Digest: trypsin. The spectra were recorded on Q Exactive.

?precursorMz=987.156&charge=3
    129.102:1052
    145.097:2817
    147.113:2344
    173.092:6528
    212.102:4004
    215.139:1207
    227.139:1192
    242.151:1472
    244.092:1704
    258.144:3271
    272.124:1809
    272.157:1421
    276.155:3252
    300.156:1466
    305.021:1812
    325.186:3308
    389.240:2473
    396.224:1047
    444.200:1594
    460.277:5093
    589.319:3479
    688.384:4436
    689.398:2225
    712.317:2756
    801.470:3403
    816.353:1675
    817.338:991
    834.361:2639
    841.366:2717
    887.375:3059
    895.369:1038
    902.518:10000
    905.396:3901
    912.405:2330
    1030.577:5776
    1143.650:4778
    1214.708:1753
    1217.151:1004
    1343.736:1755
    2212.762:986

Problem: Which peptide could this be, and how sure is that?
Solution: TAVGDEGGFAPNLGSNEEALQTIVEAIEK
Confidence in the match: 99%

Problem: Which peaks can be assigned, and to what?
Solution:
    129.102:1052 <y1-18>
    145.097:2817 <a2>
    147.113:2344 <y1>
    173.092:6528 <b2>
    212.102:4004 <int. PN>
    215.139:1207 <int. TI>
    227.139:1192 <n/a>
    242.151:1472 <int. LQ>
    244.092:1704 <int. NE>
    258.144:3271 <y2-18>
    272.124:1809 <int. VGD>
    272.157:1421 <b3>
    276.155:3252 <y2>
    300.156:1466 <int. VEA>
    305.021:1812 <n/a>
    325.186:3308 <int. PNL>
    389.240:2473 <y3>
    396.224:1047 <int. APNL>
    444.200:1594 <n/a>
    460.277:5093 <y4>
    589.319:3479 <y5>
    688.384:4436 <y6>
    689.398:2225 <n/a>
    712.317:2756 <n/a>
    801.470:3403 <y7>
    816.353:1675 <b9-18>
    817.338:991 <n/a>
    834.361:2639 <b9>
    841.366:2717 <n/a>
    887.375:3059 <b10-18>
    895.369:1038 <n/a>
    902.518:10000 <y8>
    905.396:3901 <b10>
    912.405:2330 <n/a>
    1030.577:5776 <y9>
    1143.650:4778 <y10>
    1214.708:1753 <y11>
    1217.151:1004 <n/a>
    1343.736:1755 <y12>
    2212.762:986 <n/a>